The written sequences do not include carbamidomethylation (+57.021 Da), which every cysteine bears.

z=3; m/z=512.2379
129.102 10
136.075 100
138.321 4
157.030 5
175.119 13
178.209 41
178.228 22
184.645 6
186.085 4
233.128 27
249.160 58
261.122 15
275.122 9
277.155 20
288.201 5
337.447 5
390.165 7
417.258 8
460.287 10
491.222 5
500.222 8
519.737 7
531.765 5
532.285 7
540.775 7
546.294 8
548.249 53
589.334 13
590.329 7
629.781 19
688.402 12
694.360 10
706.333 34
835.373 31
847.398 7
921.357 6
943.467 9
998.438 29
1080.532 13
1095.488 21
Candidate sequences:
* YLYPYECEK(gg)R (near certain, 99%)
Mods: a diglycine remnant of ubiquitin on K9 | Chemical formula: C69H99N17O21S | Monoisotopic mass: 1533.6922 Da | Matched intensity: 64% | Bond coverage: 7 of 9 | Residues the ladder does not order: Y1-L2, C7-E8
Ions assigned: imm Y at 136.075, y1 at 175.119, internal-YP-CO at 233.128, a2 at 249.160, internal-YP at 261.122, b2 at 277.155, internal-PYE at 390.165, y2 at 417.258, y7++ at 548.249, y8++ at 629.781, y4 at 706.333, y5 at 835.373, y6 at 998.438, y7 at 1095.488

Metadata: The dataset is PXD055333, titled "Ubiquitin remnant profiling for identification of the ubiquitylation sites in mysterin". Organism(s): Homo sapiens. Sample conditions: strain: HEK293T; material: cells; genotype: mysterin RING finger mutant (H4014N) overexpression; extract: K-ε-GG ubiquitin remnant peptide enrichment. The digestion used trypsin. Acquired on Orbitrap Fusion Lumos with HCD.